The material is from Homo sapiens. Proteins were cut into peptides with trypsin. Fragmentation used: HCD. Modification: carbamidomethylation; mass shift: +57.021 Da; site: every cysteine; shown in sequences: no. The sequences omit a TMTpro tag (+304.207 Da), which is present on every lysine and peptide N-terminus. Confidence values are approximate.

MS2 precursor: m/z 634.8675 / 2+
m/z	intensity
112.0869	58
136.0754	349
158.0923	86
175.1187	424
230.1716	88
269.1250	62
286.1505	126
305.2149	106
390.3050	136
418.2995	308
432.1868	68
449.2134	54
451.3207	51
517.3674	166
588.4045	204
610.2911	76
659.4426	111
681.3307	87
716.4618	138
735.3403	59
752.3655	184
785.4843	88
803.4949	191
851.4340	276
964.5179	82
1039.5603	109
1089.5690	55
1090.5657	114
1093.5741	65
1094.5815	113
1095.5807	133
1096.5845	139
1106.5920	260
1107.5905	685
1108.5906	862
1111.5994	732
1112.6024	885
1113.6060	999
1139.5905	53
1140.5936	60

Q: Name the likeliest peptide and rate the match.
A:
- LVAAGSYQR [almost certain]

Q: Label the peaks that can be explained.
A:
112.09: R-NH3 immonium
136.08: Y immonium
158.09: y1-NH3
175.12: y1
286.15: y2-NH3
305.21: whole tag
390.31: a1
418.30: b1
449.21: y3-NH3
517.37: b2
588.40: b3
610.29: y5
659.44: b4
681.33: y6
716.46: b5
735.34: y7-NH3
752.37: y7
785.48: b6-H2O
803.49: b6
851.43: y8

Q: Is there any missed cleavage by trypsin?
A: Missed cleavages: none.

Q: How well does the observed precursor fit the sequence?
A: Expected m/z 634.8677; deviation -0.4 ppm.

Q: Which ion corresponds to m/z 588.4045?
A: The ion b3 gives the peak at m/z 588.4045; it corresponds to the first 3 residues (LVA), charge 1+.